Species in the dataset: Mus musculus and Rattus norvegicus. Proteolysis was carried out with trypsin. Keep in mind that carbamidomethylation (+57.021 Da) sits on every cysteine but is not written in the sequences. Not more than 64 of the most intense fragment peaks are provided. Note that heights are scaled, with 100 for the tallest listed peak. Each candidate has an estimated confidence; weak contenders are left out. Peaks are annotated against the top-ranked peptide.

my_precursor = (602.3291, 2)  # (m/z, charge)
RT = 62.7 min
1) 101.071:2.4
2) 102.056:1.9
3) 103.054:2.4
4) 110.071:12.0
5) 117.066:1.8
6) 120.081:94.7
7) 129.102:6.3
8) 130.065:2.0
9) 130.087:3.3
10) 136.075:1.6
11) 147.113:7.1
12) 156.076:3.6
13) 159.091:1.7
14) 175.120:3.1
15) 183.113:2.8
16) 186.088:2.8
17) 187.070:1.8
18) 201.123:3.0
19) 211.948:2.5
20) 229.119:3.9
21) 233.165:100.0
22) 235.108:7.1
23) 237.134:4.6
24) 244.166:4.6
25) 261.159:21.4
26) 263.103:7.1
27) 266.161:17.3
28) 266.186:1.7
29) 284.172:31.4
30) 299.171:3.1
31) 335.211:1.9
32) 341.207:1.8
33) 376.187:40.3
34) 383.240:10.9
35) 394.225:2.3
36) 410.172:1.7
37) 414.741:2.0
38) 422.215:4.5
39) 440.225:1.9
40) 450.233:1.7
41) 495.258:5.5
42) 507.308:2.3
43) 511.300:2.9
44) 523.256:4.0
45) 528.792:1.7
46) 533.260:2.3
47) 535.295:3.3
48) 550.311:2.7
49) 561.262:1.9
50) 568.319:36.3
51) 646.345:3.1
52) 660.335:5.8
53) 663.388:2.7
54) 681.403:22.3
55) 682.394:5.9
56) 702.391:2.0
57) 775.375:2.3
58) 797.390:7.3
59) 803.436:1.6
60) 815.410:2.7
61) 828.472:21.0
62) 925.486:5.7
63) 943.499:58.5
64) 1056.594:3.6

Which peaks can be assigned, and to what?
233.17 = a2+ | 120.08 = F immonium | 943.50 = y8+ | 376.19 = b3+ | 568.32 = y5+ | 284.17 = y2+ | 681.40 = y6+ | 261.16 = b2+ | 828.47 = y7+ | 266.16 = y2-H2O+ | 110.07 = H immonium | 383.24 = y3+ | 263.10 = internal DF | 235.11 = internal DF-CO | 147.11 = y1+ | 129.10 = y1-H2O+ | 925.49 = y8-H2O+ | 495.26 = a4+ | 237.13 = internal VH | 422.22 = internal GQVH | 523.26 = b4+ | 229.12 = internal ID | 130.09 = y1-NH3+ | 299.17 = internal IGQ | 201.12 = internal ID-CO | 511.30 = y4+ | 186.09 = internal GQ | 101.07 = Q immonium | 414.74 = y7++ | 341.21 = y6++ | 528.79 = y9++

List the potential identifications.
FIDFIGQVHK
Probability correct: 99%

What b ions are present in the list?
b2, b3 and b4.

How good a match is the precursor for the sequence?
m/z (calc) = 602.3297; error = -1.0 ppm.

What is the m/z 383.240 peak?
Assignment for m/z 383.240: y3+, i.e. the last 3 residues (VHK), charge 1+.

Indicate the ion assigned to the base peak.
Peak m/z 233.165 -> a2+: the first 2 residues (FI), charge 1+, minus CO.